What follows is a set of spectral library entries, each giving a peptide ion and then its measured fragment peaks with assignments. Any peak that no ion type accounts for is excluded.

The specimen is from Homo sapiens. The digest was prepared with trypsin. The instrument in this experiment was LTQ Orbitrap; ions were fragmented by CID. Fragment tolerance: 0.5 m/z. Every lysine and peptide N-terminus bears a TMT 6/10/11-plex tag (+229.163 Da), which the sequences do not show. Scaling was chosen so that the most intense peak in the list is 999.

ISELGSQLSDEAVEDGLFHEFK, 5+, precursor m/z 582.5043
376.13 72 y1
468.93 304 y5^2
553.96 308 y7^2
559.31 102 b3
618.33 494 y14^3
656.00 345 y15^3
672.36 82 b4
675.94 999 y9^2
725.51 164 y10^2
730.70 572 b12^2
746.70 177 y18^3
780.02 134 b13^2
ID confidence: near certain, 99%

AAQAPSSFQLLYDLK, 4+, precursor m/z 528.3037
286.15 124 b4^2
376.25 999 y1
377.27 165 y1 M+1
384.20 220 y4^2
489.33 267 y2
500.27 117 b3
571.25 521 b4
604.31 472 y3
605.45 137 y3 M+1
607.01 167 b10-H2O^2
616.12 678 b10^2
767.42 280 y4
768.60 138 y4 M+1
770.75 624 y11^2
802.51 85 b13-H2O^2
811.79 460 b13^2
ID confidence: near certain, 99%

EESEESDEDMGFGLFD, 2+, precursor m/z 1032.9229
451.24 152 y4
598.11 89 y5
655.28 408 y6
704.20 136 b4
786.25 190 y7
833.21 174 b5
901.25 184 y8
920.45 96 b6
1146.29 63 b8-H2O
1164.44 347 b8
1232.54 125 y11
1261.55 67 b9-H2O
1279.54 267 b9
1361.48 66 y12
1410.60 999 b10
1449.59 78 b11-H2O
1467.57 234 b11
1614.64 734 b12
1671.59 156 b13
1784.59 121 b14
ID confidence: near certain, 99%